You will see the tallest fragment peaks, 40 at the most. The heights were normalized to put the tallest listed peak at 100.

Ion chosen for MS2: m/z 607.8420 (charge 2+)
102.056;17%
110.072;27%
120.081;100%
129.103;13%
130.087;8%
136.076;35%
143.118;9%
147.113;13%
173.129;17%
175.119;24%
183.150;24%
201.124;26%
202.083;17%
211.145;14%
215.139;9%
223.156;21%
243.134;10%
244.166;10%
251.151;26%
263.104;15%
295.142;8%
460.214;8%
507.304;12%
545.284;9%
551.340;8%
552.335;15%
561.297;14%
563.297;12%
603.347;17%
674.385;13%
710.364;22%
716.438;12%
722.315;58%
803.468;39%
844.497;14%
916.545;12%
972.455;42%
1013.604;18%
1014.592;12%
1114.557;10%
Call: SNPLSLSVLER
P(correct): 99%
Alternatives: none
PTMs: none | Elemental formula: C52H91N15O18 | Monoisotopic mass: 1213.6667 Da | Precursor mass error: +2.3 ppm | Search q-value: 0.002 | Order taken from the database: S1-N2, S7-E10
What each peak is: 175.119 -> y1 +R, 603.347 -> y5, 716.438 -> y6 +L, 803.468 -> y7 +S, 916.545 -> y8 +L, 1013.604 -> y9 +P, 507.304 -> y9++, 202.083 -> b2 +SN, 102.056 -> immonium E

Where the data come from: Sample conditions: organism: Gallus gallus; fraction: high-pH fraction 7. Protease for the digest: trypsin. Instrument used: Q Exactive. Fragmentation used: HCD.